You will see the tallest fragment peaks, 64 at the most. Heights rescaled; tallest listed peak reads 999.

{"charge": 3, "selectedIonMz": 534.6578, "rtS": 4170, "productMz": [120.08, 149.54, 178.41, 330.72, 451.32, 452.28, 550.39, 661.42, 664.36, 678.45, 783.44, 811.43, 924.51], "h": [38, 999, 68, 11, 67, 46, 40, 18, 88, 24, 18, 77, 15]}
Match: (tmtpro)-FPDFIQVK(tmtpro)
Certainty: 99%
Formula: C65[13C]14H122N12[15N]4O18 | Calculated monoisotopic mass: 1600.9474 Da | Mass error: +2.6 ppm | Cleavages seen: 6 of 7 | Protein: PR domain zinc finger protein 10 (PRDM10, Q9NQV6) | Observed mass: 1600.952 Da | Residues the ladder does not order: P2-D3
Fragment ions: 120.08 immonium F, 451.32 y1, 452.28 b1, 550.39 y2, 661.42 y3-NH3, 664.36 b3, 678.45 y3, 783.44 a4, 811.43 b4, 924.51 b5

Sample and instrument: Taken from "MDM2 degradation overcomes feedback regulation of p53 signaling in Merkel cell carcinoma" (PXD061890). Biological source: Homo sapiens. The digest was prepared with trypsin. Which instrument and fragmentation? Orbitrap Fusion Lumos and HCD.